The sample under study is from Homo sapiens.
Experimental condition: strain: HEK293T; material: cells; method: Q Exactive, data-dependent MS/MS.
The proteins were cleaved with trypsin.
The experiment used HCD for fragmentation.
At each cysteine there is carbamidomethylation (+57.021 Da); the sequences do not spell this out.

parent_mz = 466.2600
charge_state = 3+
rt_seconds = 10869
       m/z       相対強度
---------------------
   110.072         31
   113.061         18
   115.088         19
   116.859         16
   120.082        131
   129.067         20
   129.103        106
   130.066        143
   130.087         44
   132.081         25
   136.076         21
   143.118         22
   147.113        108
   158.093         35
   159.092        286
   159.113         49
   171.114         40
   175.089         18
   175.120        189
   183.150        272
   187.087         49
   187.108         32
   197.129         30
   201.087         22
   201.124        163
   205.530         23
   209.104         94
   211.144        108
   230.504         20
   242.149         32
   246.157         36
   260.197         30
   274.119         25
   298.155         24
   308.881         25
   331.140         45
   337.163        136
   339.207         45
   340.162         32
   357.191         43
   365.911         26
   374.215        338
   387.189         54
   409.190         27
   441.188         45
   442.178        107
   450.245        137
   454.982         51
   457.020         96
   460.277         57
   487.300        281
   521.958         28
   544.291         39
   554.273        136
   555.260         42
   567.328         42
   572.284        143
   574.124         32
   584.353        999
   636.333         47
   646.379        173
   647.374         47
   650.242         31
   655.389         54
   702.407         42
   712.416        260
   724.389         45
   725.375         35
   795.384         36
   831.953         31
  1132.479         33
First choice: QSWGLLGAPIQAR, 0.90
Calculated monoisotopic mass: 1395.7623 Da
Share of listed intensity explained: 60%
Cleavages seen: 8 of 12
From protein: Coiled-coil domain-containing protein 22 (CCDC22, O60826)
Position in protein: 258-270
Organism: Homo sapiens
Order not shown by the fragments: Q1-L5
Annotation: 129.067: int GA, 143.118: int GL-CO, 158.093: y1-NH3, 159.092: immonium W, 171.114: int GL, 175.120: y1, 183.150: int PI-CO, 211.144: int PI, 242.149: int IQ, 246.157: y2, 274.119: int SW, 331.140: int SWG, 357.191: y3-NH3, 374.215: y3, 441.188: b4-H2O, 442.178: b4-NH3, 487.300: y4, 544.291: a5, 554.273: b5-H2O, 555.260: b5-NH3, 567.328: y5-NH3, 572.284: b5, 584.353: y5, 655.389: y6, 712.416: y7, 724.389: b7-H2O